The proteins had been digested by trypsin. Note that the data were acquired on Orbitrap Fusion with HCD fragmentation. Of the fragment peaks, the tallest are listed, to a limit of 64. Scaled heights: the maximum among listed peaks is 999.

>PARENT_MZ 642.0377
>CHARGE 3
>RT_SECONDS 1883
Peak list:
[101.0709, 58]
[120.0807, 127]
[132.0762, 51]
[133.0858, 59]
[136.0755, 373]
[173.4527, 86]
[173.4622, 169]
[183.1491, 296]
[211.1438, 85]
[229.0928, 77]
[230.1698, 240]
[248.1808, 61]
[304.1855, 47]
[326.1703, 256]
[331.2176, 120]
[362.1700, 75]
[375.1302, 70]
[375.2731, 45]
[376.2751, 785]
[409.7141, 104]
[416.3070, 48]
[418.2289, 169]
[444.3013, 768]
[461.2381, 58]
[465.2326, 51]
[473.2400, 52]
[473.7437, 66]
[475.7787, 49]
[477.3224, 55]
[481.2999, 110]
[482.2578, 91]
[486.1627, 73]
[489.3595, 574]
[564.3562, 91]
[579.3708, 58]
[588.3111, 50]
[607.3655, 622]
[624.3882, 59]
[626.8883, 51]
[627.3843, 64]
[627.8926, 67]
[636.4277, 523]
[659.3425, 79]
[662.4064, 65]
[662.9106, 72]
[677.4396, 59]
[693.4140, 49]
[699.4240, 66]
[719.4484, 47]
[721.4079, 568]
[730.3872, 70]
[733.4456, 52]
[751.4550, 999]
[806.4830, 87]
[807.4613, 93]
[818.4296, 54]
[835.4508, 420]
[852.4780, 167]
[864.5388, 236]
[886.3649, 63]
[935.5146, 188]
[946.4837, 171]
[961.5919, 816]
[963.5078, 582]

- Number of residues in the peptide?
  Residues: 12.

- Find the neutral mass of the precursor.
  Computed: 1923.091 Da. Method: (m/z − 1.00728) × 3.

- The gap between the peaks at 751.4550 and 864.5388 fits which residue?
  Peak-to-peak difference 113.0838; matches leucine or isoleucine (L/I), residue mass 113.0841.

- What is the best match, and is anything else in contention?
  1. [+229.1629]-TLYNNQPIDFLK[+229.1629], 99%

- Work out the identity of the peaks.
  376.2751 is y1, 489.3595 is y2, 636.4277 is y3, 751.4550 is y4, 864.5388 is y5, 961.5919 is y6, 481.2999 is y6 2+, 331.2176 is b1, 444.3013 is b2, 607.3655 is b3, 721.4079 is b4, 835.4508 is b5, 963.5078 is b6, 733.4456 is y4-H2O, 818.4296 is b5-NH3, 946.4837 is b6-NH3, 416.3070 is a2, 579.3708 is a3, 693.4140 is a4, 807.4613 is a5, 935.5146 is a6, 183.1491 is int PI-CO, 211.1438 is int PI, 229.0928 is int NN, 326.1703 is int PID, 473.2400 is int PIDF, 101.0709 is immonium Q, 120.0807 is immonium F, 136.0755 is immonium Y, 230.1698 is cleaved tag

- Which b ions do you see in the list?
  b1, b2, b3, b4, b5 and b6.

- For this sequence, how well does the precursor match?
  Expected m/z 642.0363; deviation +2.1 ppm.

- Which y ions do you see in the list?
  y1, y2, y3, y4, y5 and y6.